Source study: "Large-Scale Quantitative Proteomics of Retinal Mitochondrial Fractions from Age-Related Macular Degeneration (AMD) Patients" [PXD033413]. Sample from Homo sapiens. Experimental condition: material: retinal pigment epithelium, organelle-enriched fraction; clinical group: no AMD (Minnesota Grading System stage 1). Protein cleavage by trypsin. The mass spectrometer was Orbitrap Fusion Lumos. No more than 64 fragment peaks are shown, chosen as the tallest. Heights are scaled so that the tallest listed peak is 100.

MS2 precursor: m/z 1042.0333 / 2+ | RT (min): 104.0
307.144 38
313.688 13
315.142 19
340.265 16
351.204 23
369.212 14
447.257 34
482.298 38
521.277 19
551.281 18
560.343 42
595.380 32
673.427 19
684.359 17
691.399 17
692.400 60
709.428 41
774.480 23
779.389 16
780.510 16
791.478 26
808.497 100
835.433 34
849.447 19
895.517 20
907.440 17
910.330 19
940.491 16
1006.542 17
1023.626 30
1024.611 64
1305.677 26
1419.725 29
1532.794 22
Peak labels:
307.14 → y2 +C[Carbamidomethyl]K
521.28 → y4 +TL
849.45 → y8
1419.73 → y13
1532.79 → y14 +L
835.43 → y15 2+ +H
315.14 → b2 +WQ
551.28 → b4 +VH
779.39 → b6 +LD
907.44 → b7 +Q
1305.68 → b11
940.49 → y17-NH3 2+
Candidate: WQVHLDQVEVASGLTLC[Carbamidomethyl]K [almost certain, 99%]
Formula: C92H147N25O28S
Calculated mass: 2082.0568 Da
Mass error: -2.3 ppm
Intensity explained: 29%
From protein: Cathepsin D (CTSD, P07339)
Neutral mass: 2082.052 Da
Order not fixed by the main ion series: W1-Q2, V8-V10, S12-L14, T15-L16, C17-K18